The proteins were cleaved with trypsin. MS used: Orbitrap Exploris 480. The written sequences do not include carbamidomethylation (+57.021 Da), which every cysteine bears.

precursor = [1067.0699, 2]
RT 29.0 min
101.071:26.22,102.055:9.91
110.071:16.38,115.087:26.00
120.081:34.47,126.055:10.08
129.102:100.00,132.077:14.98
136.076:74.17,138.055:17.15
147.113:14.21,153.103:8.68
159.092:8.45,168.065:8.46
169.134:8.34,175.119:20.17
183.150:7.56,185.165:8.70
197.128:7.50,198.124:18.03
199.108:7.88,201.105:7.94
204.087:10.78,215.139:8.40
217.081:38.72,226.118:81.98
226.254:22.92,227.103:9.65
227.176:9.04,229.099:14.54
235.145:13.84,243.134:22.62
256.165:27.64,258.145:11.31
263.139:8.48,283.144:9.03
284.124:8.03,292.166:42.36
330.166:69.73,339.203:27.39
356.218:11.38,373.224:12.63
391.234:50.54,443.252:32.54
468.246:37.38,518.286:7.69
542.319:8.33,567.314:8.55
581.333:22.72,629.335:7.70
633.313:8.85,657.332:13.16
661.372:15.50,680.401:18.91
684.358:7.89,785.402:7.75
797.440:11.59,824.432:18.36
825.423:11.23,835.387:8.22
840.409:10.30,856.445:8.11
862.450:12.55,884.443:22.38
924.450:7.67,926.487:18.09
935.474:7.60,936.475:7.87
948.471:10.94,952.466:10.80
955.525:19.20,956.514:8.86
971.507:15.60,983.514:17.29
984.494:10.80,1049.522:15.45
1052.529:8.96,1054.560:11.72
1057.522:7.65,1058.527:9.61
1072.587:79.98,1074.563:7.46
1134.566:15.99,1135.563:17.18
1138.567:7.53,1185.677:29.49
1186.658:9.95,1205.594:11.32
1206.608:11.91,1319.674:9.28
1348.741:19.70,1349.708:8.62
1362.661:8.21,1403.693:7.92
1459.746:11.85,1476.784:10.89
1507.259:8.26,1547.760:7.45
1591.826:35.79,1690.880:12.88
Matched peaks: {"imm(Q)": 101.071, "imm(E)": 102.055, "y1-H2O+": 129.102, "imm(Y)": 136.076, "y1+": 147.113, "b2+": 217.081, "y2-H2O+": 258.145, "b3+": 330.166, "internal ELL": 356.218, "b4+": 443.252, "y4+": 518.286, "b5+": 542.319, "y5+": 633.313, "internal PLTKDE": 684.358, "b7+": 785.402, "y7+": 862.450, "b8+": 948.471, "y9-H2O+": 1054.560, "y9+": 1072.587, "y10+": 1185.677, "y11+": 1348.741, "y12-NH3+": 1459.746, "y12+": 1476.784, "y13+": 1591.826, "y14+": 1690.880}
Peptide candidates:
#1 SELLVDQYLPLTKDELEK: secure
Mods: none | Formula: C96H157N21O33 | Intensity explained: 37% | Bonds covered: 12 of 17 | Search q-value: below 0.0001 | Precursor neutral mass: 2132.125 Da | Order not fixed by the main ion series: S1-E2, P10-L11, T12-K13, E15-E17